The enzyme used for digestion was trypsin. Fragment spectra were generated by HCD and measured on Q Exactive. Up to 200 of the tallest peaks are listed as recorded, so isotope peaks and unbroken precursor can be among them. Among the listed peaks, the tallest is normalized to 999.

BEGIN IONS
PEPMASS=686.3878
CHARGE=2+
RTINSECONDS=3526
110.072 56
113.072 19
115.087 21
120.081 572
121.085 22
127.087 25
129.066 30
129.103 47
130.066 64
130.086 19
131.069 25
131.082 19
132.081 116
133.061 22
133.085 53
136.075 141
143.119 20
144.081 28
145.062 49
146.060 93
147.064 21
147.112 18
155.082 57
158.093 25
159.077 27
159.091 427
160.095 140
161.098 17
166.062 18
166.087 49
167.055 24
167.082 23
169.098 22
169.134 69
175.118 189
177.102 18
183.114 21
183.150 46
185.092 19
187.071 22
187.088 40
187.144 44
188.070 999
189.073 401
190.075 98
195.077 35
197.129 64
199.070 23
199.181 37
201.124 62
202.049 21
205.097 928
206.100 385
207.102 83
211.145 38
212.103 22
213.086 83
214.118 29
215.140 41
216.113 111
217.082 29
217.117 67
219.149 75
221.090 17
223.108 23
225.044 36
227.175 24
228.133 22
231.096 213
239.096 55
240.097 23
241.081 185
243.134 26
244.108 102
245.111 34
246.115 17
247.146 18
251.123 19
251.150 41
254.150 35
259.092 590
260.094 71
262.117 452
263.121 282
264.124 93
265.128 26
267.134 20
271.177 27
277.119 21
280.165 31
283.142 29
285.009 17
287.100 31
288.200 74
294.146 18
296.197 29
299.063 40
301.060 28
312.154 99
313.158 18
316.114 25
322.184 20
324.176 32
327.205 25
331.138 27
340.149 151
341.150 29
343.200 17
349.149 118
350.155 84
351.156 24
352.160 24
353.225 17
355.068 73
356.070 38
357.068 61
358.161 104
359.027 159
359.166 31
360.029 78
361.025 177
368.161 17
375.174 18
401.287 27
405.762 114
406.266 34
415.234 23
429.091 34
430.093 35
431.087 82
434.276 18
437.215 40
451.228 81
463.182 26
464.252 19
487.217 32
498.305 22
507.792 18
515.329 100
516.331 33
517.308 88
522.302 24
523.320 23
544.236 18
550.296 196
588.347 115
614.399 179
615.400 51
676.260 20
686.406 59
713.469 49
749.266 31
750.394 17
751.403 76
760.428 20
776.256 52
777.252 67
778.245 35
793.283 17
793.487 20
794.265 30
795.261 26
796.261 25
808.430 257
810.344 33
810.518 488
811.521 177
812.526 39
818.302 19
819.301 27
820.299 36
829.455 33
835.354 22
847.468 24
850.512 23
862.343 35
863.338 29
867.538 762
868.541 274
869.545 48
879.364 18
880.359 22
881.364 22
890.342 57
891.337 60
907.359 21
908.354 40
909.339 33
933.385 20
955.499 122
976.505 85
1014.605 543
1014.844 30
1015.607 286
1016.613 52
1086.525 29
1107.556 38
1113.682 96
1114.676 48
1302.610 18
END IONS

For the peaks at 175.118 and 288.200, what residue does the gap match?
It works out to 113.082, which fits leucine or isoleucine (L/I) (residue mass 113.084).

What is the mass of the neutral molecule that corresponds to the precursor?
Evaluating 2 × (m/z − 1.00728) gives 1370.761 Da.

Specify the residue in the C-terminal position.
The residue is arginine (R).

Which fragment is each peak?
- 867.538: y8
- 259.092: b2
- 120.081: immonium F
- 1014.605: y9
- 810.518: y7
- 1015.607: y9 iso1
- 868.541: y8 iso1
- 231.096: a2
- 175.118: y1
- 241.081: b2-H2O
- 614.399: y5
- 811.521: y7 iso1
- 340.149: b3-H2O
- 405.762: y7^2+
- 358.161: b3
- 515.329: y4
- 1113.682: y10
- 288.200: y2
- 260.094: b2 iso1
- 1016.613: y9 iso2
- 615.400: y5 iso1
- 713.469: y6
- 869.545: y8 iso2
- 1114.676: y10 iso1
- 812.526: y7 iso2
- 254.150: int(GPV)
- 406.266: y7^2+ iso1
- 516.331: y4 iso1
- 487.217: b4-H2O
- 359.166: b3 iso1
- 341.150: b3-H2O iso1
- 296.197: int(PVV)
- 401.287: y3
- 271.177: y2-NH3
- 158.093: y1-NH3
- 327.205: int(VNL)
- 850.512: y8-NH3
- 523.320: int(PVVNL)
- 121.085: immonium F iso1
- 498.305: y4-NH3
- 793.487: y7-NH3
- 544.236: b5-H2O
- 434.276: y8^2+

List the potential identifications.
EEVFGPVVNLIR (high)

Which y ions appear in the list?
y1, y2, y3, y4, y5, y6, y7, y8, y9 and y10.

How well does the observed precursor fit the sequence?
Error +3.8 ppm vs. calculated m/z 686.3852.

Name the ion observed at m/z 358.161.
It is b3 at m/z 358.161: the first 3 residues (EEV), charge 1+.

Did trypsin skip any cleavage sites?
The peptide contains none.